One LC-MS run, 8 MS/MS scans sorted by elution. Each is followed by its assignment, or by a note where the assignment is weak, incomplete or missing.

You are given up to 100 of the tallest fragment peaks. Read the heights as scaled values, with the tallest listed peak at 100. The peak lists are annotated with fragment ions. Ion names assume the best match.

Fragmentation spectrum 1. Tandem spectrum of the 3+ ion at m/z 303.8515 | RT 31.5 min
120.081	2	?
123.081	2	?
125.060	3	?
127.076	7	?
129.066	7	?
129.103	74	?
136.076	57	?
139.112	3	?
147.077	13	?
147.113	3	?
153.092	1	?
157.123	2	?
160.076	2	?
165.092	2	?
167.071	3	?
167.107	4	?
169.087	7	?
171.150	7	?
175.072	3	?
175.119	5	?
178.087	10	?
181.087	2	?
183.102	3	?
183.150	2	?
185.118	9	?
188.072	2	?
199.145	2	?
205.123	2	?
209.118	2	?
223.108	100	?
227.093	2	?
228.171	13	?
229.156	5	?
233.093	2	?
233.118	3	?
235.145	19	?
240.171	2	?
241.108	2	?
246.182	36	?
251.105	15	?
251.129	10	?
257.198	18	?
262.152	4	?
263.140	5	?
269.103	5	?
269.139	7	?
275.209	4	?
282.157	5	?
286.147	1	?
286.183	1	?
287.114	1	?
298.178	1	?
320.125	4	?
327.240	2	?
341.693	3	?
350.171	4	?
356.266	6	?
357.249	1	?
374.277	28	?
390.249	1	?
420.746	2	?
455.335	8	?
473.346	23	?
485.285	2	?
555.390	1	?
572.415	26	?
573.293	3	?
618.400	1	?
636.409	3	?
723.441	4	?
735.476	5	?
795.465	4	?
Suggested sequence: unassigned

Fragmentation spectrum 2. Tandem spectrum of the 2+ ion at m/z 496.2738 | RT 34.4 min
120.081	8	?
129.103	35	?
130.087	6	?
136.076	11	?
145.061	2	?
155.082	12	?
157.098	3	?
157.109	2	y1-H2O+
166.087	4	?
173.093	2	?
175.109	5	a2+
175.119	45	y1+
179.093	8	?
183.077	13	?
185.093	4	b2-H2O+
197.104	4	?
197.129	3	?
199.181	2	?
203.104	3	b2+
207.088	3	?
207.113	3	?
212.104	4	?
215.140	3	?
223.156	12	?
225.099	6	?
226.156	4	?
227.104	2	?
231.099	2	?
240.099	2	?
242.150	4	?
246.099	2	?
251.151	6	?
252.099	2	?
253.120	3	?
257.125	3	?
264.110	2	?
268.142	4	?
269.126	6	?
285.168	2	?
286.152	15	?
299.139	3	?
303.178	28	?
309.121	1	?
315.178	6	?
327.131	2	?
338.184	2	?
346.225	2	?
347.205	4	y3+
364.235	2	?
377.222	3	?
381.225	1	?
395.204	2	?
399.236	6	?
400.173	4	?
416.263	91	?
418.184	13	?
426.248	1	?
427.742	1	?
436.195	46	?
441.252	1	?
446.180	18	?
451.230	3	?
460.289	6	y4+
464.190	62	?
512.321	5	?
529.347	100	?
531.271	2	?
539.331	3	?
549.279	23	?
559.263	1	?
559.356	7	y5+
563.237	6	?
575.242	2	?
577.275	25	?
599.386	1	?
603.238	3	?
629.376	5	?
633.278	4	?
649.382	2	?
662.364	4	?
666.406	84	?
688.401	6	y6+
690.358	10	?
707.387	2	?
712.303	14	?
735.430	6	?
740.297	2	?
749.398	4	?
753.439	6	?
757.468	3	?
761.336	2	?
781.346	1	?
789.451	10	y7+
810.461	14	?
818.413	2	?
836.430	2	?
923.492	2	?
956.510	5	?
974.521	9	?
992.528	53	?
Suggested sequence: TTTEVITAR (85%); something unlisted (15%)

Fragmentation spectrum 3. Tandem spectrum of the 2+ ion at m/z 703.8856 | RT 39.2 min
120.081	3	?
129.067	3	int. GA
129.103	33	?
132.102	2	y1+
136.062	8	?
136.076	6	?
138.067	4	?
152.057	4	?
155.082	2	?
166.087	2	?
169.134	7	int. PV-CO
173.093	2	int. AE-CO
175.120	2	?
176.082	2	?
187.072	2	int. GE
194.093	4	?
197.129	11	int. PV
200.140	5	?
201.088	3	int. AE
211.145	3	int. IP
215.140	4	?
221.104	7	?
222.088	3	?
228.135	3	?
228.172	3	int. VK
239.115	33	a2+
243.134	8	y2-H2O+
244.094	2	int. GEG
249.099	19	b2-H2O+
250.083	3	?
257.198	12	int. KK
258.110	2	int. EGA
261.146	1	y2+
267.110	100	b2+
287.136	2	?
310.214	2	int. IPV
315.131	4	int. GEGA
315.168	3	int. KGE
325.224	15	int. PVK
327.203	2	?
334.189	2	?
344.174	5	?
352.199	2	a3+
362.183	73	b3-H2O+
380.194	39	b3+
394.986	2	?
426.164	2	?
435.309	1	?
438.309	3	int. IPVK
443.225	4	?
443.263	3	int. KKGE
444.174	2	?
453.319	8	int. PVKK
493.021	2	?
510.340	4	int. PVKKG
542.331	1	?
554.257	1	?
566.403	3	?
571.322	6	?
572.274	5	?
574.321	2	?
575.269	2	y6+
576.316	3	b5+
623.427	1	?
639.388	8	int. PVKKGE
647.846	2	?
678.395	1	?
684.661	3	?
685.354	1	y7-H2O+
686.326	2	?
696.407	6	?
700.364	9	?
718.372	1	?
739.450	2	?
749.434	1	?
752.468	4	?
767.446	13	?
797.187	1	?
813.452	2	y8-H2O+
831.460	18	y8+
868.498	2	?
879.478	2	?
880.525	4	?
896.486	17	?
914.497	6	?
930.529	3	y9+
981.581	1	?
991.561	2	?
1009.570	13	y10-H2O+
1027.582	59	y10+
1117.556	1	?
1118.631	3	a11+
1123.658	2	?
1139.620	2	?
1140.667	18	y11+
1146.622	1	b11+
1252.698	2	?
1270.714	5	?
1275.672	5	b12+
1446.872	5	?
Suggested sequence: HEIPVKKGEGAEL (98%)

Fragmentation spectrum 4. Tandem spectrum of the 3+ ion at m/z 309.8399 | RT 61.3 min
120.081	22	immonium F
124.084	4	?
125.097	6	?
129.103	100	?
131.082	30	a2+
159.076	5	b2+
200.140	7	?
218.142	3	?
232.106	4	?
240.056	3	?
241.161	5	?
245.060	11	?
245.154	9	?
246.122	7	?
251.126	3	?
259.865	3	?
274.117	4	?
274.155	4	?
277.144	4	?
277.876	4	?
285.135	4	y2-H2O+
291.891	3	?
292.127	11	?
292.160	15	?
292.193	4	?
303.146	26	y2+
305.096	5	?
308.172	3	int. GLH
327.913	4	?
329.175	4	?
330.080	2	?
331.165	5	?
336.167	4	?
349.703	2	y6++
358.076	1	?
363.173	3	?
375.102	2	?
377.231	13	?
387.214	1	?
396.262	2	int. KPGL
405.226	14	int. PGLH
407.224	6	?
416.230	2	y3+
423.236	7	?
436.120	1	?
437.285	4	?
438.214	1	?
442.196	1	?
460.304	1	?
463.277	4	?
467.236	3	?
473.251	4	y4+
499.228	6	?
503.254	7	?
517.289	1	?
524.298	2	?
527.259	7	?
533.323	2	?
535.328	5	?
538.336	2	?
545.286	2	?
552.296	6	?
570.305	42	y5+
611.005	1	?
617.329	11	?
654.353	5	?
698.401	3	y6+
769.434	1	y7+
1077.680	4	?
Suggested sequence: SAAKPGLHF (99%)

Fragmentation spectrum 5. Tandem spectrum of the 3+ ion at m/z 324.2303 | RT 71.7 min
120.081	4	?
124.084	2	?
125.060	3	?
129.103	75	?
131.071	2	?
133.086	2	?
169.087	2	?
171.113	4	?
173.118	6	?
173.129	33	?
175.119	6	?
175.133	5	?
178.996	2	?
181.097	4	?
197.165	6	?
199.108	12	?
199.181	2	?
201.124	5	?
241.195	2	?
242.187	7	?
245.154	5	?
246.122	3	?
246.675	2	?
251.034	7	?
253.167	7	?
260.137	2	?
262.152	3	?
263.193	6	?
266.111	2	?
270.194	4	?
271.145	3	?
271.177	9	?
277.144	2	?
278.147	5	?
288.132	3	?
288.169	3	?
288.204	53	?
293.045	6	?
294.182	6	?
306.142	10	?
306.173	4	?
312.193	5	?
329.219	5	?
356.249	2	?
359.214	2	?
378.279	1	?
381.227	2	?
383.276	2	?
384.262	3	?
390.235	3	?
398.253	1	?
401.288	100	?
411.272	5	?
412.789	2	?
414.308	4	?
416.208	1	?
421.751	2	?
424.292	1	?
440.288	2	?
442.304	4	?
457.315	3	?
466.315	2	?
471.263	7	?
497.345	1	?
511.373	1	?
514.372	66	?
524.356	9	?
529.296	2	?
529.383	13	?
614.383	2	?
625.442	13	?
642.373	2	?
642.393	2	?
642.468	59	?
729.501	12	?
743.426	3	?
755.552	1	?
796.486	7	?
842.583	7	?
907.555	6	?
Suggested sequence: no peptide assigned

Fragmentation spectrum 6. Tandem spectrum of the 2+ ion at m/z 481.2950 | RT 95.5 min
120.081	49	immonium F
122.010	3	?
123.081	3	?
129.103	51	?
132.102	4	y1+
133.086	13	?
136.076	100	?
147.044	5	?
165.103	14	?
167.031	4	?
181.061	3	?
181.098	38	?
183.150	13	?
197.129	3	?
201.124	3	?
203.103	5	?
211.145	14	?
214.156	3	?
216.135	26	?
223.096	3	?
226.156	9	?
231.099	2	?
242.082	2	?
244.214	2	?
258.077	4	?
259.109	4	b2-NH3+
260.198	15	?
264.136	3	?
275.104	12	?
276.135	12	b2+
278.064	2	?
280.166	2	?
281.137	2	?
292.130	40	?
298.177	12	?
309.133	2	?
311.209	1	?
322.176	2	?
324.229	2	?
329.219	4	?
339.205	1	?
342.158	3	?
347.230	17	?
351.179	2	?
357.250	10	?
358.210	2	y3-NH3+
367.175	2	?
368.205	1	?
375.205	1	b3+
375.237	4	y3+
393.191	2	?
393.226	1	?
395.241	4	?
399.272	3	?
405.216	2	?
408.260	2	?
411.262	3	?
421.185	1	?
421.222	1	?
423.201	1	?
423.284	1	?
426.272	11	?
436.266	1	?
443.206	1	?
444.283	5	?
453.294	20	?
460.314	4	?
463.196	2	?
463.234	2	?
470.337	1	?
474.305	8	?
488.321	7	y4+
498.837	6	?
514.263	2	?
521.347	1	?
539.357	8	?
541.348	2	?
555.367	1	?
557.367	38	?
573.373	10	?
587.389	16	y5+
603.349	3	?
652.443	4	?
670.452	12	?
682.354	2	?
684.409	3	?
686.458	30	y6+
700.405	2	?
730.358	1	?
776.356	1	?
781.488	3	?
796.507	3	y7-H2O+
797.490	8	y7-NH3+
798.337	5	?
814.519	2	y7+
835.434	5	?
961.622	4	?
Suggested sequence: FQVVISRI (95%)

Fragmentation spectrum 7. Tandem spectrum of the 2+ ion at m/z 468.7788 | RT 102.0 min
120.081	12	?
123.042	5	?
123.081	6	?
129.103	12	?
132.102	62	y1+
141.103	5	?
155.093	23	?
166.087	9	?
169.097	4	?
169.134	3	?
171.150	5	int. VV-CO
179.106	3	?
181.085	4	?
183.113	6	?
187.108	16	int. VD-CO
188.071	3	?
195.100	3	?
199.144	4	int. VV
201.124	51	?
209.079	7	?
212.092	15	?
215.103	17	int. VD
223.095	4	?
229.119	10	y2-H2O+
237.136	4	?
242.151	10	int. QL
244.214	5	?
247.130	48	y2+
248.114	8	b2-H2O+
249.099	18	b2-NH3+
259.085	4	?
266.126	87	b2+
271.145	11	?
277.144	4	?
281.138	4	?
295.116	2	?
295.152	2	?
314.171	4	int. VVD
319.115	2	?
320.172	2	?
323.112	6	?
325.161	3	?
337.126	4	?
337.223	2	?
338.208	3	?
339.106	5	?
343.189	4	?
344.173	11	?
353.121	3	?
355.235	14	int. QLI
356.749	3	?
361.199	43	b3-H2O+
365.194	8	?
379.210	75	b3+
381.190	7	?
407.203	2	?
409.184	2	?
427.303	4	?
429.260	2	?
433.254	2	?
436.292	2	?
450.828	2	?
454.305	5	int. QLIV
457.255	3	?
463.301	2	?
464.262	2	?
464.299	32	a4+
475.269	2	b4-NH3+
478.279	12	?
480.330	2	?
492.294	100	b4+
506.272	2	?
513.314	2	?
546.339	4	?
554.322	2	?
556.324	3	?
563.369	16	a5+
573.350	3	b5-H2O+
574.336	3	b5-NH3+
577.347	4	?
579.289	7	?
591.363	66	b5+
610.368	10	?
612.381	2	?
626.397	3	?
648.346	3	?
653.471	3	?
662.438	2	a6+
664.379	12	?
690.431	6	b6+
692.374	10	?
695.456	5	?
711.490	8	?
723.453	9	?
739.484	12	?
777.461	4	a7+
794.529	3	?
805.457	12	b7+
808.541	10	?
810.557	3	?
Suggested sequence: HQLIVVDI (95%)

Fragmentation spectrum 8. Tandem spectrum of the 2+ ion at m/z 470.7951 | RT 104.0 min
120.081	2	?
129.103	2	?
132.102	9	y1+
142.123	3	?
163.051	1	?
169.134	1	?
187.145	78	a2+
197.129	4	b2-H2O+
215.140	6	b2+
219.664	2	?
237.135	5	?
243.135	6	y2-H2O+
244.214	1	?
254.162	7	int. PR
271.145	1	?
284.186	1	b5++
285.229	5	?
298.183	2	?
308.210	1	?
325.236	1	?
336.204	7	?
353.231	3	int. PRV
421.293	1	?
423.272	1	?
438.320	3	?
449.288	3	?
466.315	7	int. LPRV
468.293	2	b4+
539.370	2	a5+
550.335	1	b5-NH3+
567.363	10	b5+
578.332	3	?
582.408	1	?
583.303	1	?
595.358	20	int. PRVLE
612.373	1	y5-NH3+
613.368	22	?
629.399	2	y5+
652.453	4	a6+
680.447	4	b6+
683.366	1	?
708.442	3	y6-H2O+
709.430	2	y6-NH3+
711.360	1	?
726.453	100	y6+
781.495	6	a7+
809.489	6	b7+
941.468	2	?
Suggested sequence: TLPRVLEI (95%)

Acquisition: Species of origin: Homo sapiens. Sample conditions: material: lung tumor tissue; clinical group: non-small cell lung carcinoma; extract: MHC class I immunoprecipitation (W6/32), eluted peptides. Undigested sample; no protease applied. The mass spectrometer used for acquisition was orbitrap.